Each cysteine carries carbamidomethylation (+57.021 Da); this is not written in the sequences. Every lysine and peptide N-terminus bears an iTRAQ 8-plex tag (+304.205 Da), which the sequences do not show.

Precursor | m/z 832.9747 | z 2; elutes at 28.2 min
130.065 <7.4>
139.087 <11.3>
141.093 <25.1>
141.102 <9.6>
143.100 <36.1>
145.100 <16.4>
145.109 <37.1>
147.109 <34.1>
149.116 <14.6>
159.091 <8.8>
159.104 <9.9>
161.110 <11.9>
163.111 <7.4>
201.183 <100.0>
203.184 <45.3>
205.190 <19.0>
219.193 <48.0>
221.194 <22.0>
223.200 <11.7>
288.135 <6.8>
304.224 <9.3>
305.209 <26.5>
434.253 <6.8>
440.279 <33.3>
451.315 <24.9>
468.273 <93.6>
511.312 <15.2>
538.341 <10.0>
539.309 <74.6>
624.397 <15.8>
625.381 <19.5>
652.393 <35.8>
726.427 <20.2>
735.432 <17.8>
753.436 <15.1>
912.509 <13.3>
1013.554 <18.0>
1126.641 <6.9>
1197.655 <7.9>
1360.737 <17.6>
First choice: YAITWTSSK [firm]
Modified residues: only the fixed ones
Calculated mass: 1663.9395 Da
Explained intensity: 48%
Bonds covered: 8 of 8
Protein match: Photosystem I reaction center subunit II (psaD, B0JH00)
Position in protein: 28-36
Observed mass: 1663.935 Da
Order not shown by the fragments: none
Marked peaks:
ion	m/z
y1	451.315
y2	538.341
y3	625.381
y4	726.427
y5	912.509
y6	1013.554
y7	1126.641
y8	1197.655
b1	468.273
b2	539.309
b3	652.393
b4	753.436
b4-18	735.432
a1	440.279
a2	511.312
a3	624.397
int. TW	288.135
immonium W	159.091
whole tag	305.209

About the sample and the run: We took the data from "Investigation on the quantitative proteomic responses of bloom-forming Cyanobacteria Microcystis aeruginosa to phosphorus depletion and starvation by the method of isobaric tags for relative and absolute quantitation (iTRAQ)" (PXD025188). The sample was taken from Microcystis aeruginosa. The sample: strain: FACHB-905; material: cells; medium: BG-11 with varied phosphorus; time: 7 days; mixed conditions: phosphorus 5.4 mg/L (2 replicates), 0.054 mg/L (3 replicates), 0 mg/L (3 replicates); fraction: SCX fraction 7. The digestion used trypsin. Spectra from Q Exactive HF, fragmentation method HCD.